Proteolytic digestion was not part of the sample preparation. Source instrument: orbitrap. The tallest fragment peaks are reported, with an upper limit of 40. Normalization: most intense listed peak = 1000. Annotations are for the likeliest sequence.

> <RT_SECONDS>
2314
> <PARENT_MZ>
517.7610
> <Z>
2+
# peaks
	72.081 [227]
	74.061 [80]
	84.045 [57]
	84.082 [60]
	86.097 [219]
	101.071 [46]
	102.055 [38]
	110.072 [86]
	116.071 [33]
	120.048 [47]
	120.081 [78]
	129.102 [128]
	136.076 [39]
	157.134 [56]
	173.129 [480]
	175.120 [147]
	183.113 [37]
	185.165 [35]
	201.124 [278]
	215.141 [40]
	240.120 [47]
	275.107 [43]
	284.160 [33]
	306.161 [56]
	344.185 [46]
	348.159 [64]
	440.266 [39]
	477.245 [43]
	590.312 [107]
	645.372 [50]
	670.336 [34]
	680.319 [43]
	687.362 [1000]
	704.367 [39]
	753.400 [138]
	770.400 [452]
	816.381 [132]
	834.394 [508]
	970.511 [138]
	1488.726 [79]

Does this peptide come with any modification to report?
Yes, it has oxidation on M3.

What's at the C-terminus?
That is arginine (R).

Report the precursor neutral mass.
1033.507 Da. Working: subtract the proton mass 1.00728 from the m/z, then multiply by 2.

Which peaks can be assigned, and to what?
Imm-V (72.081) | a1 (74.061) | Imm-Q-NH3 (84.045) | Imm-Q (101.071) | a2 (173.129) | y1 (175.120) | b2-H2O (183.113) | b2 (201.124) | b3-CH4SO (284.160) | y2 (306.161) | y6++ (344.185) | b3 (348.159) | y5 (590.312) | y6-NH3 (670.336) | y6 (687.362) | y7-CH4SO (770.400) | y7 (834.394)

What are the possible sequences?
TVM[+15.9949]PGQVMR
Confidence: confident

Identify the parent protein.
Gephyrin (GPHN, Q9NQX3), residues 402 to 410.

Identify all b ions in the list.
b2 and b3.

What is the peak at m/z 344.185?
m/z 344.185 is labelled y6++, which refers to the last 6 residues (PGQVMR), charge 2+.